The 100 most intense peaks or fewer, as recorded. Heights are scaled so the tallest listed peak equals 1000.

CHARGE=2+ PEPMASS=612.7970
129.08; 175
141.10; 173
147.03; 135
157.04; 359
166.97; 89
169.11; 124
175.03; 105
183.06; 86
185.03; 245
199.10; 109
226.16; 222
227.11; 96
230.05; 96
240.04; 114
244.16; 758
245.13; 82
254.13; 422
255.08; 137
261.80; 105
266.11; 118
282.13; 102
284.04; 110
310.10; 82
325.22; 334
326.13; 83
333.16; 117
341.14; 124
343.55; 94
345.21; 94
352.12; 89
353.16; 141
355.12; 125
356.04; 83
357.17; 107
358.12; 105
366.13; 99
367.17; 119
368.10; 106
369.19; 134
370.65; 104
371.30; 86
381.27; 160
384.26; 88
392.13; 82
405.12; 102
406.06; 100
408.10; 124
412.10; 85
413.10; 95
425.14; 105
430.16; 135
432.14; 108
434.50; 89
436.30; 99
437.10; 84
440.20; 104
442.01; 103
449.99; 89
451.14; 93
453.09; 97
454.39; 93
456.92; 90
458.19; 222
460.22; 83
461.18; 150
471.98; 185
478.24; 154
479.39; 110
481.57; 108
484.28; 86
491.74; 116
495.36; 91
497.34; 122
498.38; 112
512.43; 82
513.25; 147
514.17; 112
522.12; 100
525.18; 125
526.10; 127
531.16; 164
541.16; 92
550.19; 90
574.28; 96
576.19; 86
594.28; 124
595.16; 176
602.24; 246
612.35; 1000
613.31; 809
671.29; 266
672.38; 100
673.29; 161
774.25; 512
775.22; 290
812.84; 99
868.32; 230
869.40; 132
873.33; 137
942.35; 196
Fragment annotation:
147.03: y1
157.04: a2
166.97: b2-H2O
185.03: b2
244.16: y2
254.13: b3-H3PO4
352.12: b3
353.16: b4-H3PO4
355.12: y3-H2O
412.10: y4-H2O
413.10: y4-NH3
430.16: y4
451.14: b4
525.18: b6-H3PO4
531.16: y5
602.24: y6
673.29: y7
774.25: y8
775.22: y8 iso1
873.33: y9
942.35: y10-H3PO4
Best match: ALS(ph)VTAATGEPK - 95%
Modified residues: phosphorylation on S3
Molecular formula: C49H86N13O21P
Bond coverage: 9 of 11
Observed mass: 1223.579 Da
Order taken from the database: A1-L2, G9-E10

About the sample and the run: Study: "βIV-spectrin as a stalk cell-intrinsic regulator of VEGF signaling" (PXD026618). Sample species: Mus musculus. Conditions of this sample: material: endothelial cells; extract: phosphopeptide enrichment, Fe-NTA. Instrument for these spectra: Orbitrap Fusion Lumos. Low-resolution MS/MS; allow 0.5 m/z on fragment masses.